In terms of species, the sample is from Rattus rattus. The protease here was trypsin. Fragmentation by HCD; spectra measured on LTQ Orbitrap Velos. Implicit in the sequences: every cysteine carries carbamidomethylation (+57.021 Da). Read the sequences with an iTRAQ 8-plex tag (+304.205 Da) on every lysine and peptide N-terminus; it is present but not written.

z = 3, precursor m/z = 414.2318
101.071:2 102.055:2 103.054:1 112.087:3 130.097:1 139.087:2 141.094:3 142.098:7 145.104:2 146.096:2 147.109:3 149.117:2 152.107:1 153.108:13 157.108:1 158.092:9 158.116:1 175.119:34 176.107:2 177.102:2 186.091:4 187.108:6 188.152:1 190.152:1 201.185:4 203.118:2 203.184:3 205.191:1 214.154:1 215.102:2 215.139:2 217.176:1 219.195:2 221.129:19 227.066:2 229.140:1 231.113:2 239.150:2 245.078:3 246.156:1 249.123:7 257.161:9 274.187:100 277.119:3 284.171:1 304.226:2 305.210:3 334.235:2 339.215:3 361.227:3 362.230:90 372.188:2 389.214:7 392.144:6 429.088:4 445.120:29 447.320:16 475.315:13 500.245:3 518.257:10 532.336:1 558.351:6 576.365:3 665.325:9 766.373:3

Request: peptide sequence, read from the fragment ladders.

Precursor m/z 414.2318, charge 3+, neutral mass 1239.674 Da.

y-ion ladder, read starting at the C-terminus, from H2O plus a proton (19.018):
y1 175.119: +156.101 = R
y2 274.187: +99.068 = V
y3 389.214: +115.027 = D
y4 518.257: +129.043 = E
y5 665.325: +147.068 = F
y6 766.373: +101.048 = T
From the last y ion up to MH+: 474.31 = tentatively A + V, or G + L/I, after taking off the terminal +304.21, order unknown

The b ions, taken from the N-terminus, build up from a proton (1.007):
b1 362.230: +361.223 = G with the terminal +304.21
b2 475.315: +113.085 = L/I
b3 576.365: +101.050 = T

The peptide that matches is GITFEDVR, with a calculated mass of 1239.677 Da. Telling L from I takes more than these masses.

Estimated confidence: 0.99
Fragment matches: 175.119 y1 | 274.187 y2 | 389.214 y3 | 518.257 y4 | 665.325 y5 | 766.373 y6 | 362.230 b1 | 475.315 b2 | 576.365 b3 | 157.108 y1-H2O | 158.092 y1-NH3 | 257.161 y2-NH3 | 372.188 y3-NH3 | 500.245 y4-H2O | 558.351 b3-H2O | 334.235 a1 | 447.320 a2 | 187.108 int. DV-CO | 215.102 int. DV | 215.139 int. IT | 221.129 int. TF-CO | 227.066 int. ED-H2O | 231.113 int. TF-H2O | 245.078 int. ED | 249.123 int. TF | 277.119 int. FE | 392.144 int. FED | 102.055 E immonium | 112.087 R-NH3 immonium | 305.210 tag ion